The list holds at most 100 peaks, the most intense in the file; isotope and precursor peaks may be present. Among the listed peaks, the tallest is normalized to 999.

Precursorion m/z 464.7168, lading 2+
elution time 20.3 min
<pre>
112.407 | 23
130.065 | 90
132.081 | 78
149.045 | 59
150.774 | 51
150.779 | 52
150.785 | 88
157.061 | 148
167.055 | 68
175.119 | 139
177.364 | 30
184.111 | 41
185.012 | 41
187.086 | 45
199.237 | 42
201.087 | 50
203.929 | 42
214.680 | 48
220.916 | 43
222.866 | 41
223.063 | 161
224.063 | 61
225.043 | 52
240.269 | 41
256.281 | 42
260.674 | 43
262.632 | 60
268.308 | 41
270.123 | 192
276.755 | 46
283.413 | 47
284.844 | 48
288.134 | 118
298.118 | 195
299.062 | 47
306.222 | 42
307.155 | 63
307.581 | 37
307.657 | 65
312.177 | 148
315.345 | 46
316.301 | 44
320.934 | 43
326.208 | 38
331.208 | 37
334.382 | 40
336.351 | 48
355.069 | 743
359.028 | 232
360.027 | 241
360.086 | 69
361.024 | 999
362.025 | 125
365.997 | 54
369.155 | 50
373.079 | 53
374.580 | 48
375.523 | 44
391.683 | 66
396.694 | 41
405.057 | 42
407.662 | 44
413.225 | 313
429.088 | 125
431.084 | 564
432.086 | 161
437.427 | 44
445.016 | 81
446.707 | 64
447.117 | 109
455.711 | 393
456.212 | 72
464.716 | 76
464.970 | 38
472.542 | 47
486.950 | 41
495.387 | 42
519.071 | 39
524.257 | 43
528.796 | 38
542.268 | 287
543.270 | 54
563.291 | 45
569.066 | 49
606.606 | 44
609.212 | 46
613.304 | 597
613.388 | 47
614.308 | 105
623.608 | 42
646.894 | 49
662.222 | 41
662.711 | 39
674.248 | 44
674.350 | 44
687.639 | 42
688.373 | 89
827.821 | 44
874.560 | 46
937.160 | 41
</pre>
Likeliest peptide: EWAETHR, probability 99%
Modifications: none
Molecular formula: C40H57N13O13
Calculated mass: 927.4199 Da
Intensity explained: 28%
Bond coverage: 5 of 6
Organism: Chlamydomonas reinhardtii
Observed mass: 927.419 Da
Order taken from the database: E1-W2
Fragment assignments: y1 at 175.119; y4-H2O++ at 262.632; a2 at 288.134; b2-H2O at 298.118; y5++ at 307.155; y2 at 312.177; b3-H2O at 369.155; y6-NH3++ at 391.683; y3 at 413.225; precursor-H2O++ at 455.711; precursor-H2O++ iso1 at 456.212; precursor++ at 464.716; y4-H2O at 524.257; y4 at 542.268; y4 iso1 at 543.270; y5 at 613.304; y5 iso1 at 614.308

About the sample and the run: Sample origin: Chlamydomonas reinhardtii. Soluble mating secretome separated by SDS-PAGE, gel slices in-gel digested with trypsin; nanoUPLC C18 reversed-phase, 3-35% acetonitrile gradient, Orbitrap Fusion DDA; Mascot search. The sample: material: soluble secretome of mating gametes; extract: SDS-PAGE gel slice, tryptic digest. Enzyme: trypsin. The spectra were recorded on Orbitrap Fusion.